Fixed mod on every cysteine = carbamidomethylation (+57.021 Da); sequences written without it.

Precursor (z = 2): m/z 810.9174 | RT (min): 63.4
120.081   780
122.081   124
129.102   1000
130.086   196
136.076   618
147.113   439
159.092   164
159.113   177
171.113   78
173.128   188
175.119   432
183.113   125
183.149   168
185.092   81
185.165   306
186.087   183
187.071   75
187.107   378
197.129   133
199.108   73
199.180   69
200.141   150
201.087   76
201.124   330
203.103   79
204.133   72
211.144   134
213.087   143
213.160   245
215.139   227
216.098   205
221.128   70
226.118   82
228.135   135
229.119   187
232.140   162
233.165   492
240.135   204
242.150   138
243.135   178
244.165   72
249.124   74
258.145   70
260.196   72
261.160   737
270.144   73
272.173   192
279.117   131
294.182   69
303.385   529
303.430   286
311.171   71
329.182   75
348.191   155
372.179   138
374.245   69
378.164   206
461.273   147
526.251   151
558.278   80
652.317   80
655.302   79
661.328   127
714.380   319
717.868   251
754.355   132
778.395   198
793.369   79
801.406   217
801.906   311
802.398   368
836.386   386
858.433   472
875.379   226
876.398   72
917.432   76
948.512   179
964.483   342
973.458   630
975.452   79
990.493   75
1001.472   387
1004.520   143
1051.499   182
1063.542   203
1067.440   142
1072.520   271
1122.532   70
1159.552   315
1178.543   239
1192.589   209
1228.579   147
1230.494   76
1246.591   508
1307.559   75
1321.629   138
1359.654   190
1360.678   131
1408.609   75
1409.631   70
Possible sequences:
1. SVLEEVKTCTLEGR [very high, 99%]
Theoretical neutral mass: 1619.8189 Da; Error: +0.8 ppm; Share of listed intensity explained: 18%; Protein match: Lethal(2) giant larvae protein-like 1 (Llgl1, A0A2B4RN89); Position in protein: 116-129; Precursor neutral mass: 1619.820 Da
Peak identities:
175.119 y1
836.386 y7
187.107 b2
802.398 p-17^2
964.483 y8
801.906 p-18^2
717.868 y12^2
1192.589 y10
1063.542 y9
159.113 a2
232.140 y2
1321.629 y11
661.328 y11^2
652.317 y11-18^2
558.278 b5

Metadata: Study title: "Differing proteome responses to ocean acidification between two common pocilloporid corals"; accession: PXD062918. Taxonomy: Stylophora pistillata. Sample conditions: material: whole body tissue; treatment: seawater pCO2 ~480 ppm (control); time: 62 days; medium: seawater at 28 C; method: Q Exactive HF, label-free. Proteins were subjected to digestion with trypsin. Fragmentation by HCD.